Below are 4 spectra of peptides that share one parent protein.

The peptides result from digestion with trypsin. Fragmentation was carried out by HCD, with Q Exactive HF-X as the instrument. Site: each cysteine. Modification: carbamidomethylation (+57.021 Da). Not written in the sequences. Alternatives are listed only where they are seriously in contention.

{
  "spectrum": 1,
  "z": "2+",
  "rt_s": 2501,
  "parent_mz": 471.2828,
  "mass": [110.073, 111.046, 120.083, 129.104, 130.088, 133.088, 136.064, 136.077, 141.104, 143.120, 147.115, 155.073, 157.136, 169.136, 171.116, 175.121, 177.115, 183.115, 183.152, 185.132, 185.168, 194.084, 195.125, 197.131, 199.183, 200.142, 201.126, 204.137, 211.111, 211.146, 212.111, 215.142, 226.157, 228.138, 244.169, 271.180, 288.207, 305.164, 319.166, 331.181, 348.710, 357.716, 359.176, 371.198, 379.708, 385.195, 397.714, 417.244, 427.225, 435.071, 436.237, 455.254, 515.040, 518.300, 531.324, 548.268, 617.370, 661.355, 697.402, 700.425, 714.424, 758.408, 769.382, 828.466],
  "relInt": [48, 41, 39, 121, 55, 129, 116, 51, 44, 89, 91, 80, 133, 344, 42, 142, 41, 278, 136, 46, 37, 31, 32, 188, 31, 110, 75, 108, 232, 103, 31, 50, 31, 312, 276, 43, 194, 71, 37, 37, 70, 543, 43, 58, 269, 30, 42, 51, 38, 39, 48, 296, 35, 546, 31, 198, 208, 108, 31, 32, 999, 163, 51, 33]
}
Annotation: y1 at 175.121; y2 at 288.207; y4 at 518.300; y5 at 617.370; y6 at 714.424; y6^2 at 357.716; y7 at 828.466; b2 at 228.138; y2-17 at 271.180; y6-17 at 697.402; y6-18^2 at 348.710; b2-17 at 211.111; a2 at 200.142; internal PV-28 at 169.136; internal VT-18 at 183.115; internal PV at 197.131; internal VT at 201.126; internal PVTE at 427.225
Likeliest peptide: LNPVTELR, confident, 99%

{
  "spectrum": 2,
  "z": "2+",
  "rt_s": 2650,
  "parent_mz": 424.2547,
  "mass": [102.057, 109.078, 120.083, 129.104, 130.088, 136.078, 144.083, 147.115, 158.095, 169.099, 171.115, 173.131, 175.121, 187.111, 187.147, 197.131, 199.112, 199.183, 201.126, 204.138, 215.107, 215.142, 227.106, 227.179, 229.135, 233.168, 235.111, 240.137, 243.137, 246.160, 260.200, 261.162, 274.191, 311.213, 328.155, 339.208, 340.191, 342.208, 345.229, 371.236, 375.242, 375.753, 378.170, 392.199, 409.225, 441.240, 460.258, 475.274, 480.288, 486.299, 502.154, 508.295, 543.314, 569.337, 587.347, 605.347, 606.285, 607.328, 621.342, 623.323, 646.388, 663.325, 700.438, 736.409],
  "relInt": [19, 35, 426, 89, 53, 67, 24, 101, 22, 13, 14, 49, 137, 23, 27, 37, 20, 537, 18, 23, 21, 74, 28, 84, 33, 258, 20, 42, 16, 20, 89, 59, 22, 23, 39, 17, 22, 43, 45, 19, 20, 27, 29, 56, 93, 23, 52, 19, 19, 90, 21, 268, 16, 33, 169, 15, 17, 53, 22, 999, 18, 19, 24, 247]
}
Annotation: y1 at 147.115; y2 at 260.200; y4 at 486.299; y5 at 587.347; y6 at 700.438; b2 at 261.162; y1-18 at 129.104; y1-17 at 130.088; y3-18 at 371.236; y5-18 at 569.337; y6-17^2 at 342.208; a2 at 233.168; internal TPE at 328.155; internal PEL at 340.191; internal ITPE at 441.240; imm(E) at 102.057; imm(F) at 120.083
Likeliest peptide: FITPELK, confident, 99%

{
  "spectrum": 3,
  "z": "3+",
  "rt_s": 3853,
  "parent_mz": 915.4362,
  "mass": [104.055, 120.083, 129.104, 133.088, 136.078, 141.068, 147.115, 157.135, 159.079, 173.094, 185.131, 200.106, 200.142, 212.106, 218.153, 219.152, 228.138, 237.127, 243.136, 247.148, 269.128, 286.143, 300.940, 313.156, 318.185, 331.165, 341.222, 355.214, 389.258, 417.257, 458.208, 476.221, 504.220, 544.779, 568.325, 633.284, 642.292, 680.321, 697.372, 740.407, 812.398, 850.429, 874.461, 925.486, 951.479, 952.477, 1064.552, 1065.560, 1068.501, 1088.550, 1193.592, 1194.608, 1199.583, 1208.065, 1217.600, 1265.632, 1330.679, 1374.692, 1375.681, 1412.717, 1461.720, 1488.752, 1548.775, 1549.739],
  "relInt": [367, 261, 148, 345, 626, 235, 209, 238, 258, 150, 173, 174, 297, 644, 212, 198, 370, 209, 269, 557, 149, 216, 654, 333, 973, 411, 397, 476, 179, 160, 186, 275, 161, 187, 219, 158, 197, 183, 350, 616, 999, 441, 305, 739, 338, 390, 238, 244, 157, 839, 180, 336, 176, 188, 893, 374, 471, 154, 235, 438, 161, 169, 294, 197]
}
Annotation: y1 at 147.115; y2 at 218.153; y3 at 355.214; y5 at 568.325; y6 at 697.372; y7 at 812.398; y8 at 925.486; y9 at 1088.550; y9^2 at 544.779; y10 at 1217.600; y11 at 1330.679; y12 at 1461.720; b2 at 159.079; b4 at 331.165; y1-18 at 129.104; y2-18 at 200.142; y10-18 at 1199.583; b2-18 at 141.068; b3-18 at 212.106; b4-18 at 313.156; b5-18 at 476.221; internal AL-28 at 157.135; internal TA at 173.094; internal AL at 185.131; internal AQ at 200.106; internal IE at 243.136; imm(M) at 104.055; imm(Y) at 136.078
Likeliest peptide: GTATYDGM(ox)ALAQSMIEYIDENVHAK, confident, 99%
Apparently also in the isolation window: VFAVFAELTGIDTDTTK (2+, m/z 914.49): b2 at 247.148; b3 at 318.185; b4 at 417.257; y6 at 680.321; y8 at 850.429; y9 at 951.479

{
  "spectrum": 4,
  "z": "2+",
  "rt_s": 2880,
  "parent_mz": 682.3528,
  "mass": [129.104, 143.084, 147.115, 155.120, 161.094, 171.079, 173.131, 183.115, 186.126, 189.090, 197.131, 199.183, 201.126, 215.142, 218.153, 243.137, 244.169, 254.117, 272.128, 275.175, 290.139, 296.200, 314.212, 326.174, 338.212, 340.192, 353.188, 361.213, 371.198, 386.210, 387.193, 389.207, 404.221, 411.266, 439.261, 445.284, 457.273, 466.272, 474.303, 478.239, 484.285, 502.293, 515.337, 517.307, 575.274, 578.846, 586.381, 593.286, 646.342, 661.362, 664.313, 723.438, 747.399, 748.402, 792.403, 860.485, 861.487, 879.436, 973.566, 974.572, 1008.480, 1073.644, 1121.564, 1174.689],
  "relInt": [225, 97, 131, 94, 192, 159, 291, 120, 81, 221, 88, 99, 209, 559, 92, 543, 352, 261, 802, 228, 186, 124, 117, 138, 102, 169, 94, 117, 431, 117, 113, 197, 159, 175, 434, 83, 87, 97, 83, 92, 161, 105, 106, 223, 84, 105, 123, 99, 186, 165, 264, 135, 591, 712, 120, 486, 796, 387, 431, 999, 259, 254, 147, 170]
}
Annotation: y1 at 147.115; y4 at 445.284; y6 at 661.362; y7 at 792.403; y8 at 879.436; y9 at 1008.480; y10 at 1121.564; b2 at 243.137; y1-18 at 129.104; b3-18 at 338.212; a2 at 215.142
Likeliest peptide: ELLESMTDANLK, confident, 99%
Apparently also in the isolation window: TSTVLITELQEK (2+, m/z 681.39): b2 at 189.090; b3 at 290.139; b4 at 389.207; y3 at 404.221; b5 at 502.293; y4 at 517.307; y6 at 747.399; y7 at 860.485; y8 at 973.566

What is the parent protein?
DNA mismatch repair protein MutS (mutS, A0A1D2LYB1, Brochothrix thermosphacta).

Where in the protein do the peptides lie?
ELLESMTDANLK (370-381), LNPVTELR (387-394), FITPELK (492-498), GTATYDGMALAQSMIEYIDENVHAK (690-714).

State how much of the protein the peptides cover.
Residue count: 52 covered of 882 total (6%).